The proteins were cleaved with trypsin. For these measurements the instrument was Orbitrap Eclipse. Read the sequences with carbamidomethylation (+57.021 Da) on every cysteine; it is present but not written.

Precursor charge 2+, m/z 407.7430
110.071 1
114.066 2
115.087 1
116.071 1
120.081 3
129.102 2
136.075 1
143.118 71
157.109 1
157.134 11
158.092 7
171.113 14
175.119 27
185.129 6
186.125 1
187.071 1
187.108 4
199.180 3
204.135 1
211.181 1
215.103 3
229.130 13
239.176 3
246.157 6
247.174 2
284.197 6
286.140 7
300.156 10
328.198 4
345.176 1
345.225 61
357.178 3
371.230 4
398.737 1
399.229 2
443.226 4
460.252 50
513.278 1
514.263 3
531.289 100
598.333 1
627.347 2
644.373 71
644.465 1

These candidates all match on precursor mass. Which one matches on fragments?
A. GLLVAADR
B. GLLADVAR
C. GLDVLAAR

B = GLLADVAR. The counts of b and y ions that match are 5 for A, 8 for B and 5 for C.

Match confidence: high
Assigned peaks: 143.118: a2; 157.109: y1-H2O; 157.134: int LA-CO; 158.092: y1-NH3; 171.113: b2; 175.119: y1; 185.129: int LA; 187.071: int AD; 187.108: int DV-CO; 215.103: int DV; 229.130: y2-NH3; 246.157: y2; 284.197: b3; 286.140: int ADV; 300.156: int LAD; 328.198: y3-NH3; 345.225: y3; 357.178: int ADVA; 398.737: precursor-H2O++; 399.229: precursor-NH3++; 443.226: y4-NH3; 460.252: y4; 513.278: y5-H2O; 514.263: y5-NH3; 531.289: y5; 627.347: y6-NH3; 644.373: y6